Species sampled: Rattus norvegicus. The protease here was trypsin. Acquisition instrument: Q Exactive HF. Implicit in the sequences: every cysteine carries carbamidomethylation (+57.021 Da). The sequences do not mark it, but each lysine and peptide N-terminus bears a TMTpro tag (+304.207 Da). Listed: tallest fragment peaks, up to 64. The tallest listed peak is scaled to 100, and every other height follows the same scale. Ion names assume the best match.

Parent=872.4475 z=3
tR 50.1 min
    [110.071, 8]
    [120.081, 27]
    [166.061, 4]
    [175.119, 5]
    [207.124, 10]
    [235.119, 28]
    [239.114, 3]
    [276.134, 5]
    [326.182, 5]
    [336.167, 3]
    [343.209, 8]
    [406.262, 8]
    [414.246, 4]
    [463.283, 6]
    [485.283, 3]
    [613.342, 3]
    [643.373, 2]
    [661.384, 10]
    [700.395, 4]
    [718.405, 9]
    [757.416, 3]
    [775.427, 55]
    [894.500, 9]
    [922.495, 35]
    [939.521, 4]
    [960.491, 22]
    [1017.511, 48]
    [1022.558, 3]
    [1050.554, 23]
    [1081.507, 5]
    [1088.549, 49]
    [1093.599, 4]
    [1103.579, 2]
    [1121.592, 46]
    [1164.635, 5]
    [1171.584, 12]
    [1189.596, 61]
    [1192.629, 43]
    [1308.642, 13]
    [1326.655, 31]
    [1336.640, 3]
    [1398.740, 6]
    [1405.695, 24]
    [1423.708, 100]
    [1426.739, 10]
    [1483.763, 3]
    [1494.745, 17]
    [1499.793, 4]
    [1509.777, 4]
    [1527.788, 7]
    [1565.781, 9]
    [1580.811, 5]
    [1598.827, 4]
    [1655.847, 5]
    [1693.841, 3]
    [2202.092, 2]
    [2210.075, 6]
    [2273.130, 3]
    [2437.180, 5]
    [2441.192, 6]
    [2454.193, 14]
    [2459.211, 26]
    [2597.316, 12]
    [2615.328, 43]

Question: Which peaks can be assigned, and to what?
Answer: 110.071 (imm H), 120.081 (imm F), 175.119 (y1), 207.124 (PH-CO internal), 235.119 (PH internal), 239.114 (HT internal), 276.134 (FQ internal), 326.182 (y3-NH3), 336.167 (PHT internal), 343.209 (y3), 406.262 (b1), 414.246 (y4), 463.283 (b2), 485.283 (y5), 613.342 (y6), 643.373 (b4-H2O), 661.384 (b4), 700.395 (b5-H2O), 718.405 (b5), 757.416 (b6-H2O), 775.427 (b6), 894.500 (a7), 922.495 (b7), 960.491 (y9), 1017.511 (y10), 1022.558 (a8), 1050.554 (b8), 1088.549 (y11), 1093.599 (a9), 1103.579 (b9-H2O), 1121.592 (b9), 1164.635 (a10), 1171.584 (y12-H2O), 1189.596 (y12), 1192.629 (b10), 1308.642 (y13-H2O), 1326.655 (y13), 1398.740 (a12), 1405.695 (y14-H2O), 1423.708 (y14), 1426.739 (b12), 1494.745 (y15), 1499.793 (a13), 1509.777 (b13-H2O), 1527.788 (b13), 1565.781 (y16), 1580.811 (b14-H2O), 1598.827 (b14), 1655.847 (b15), 1693.841 (y17), 2202.092 (b20), 2210.075 (y23), 2273.130 (b21), 2615.328 (precursor)

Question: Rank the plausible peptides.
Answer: TGPTGGFQAAPHTAGPYSQAAPAR, 99%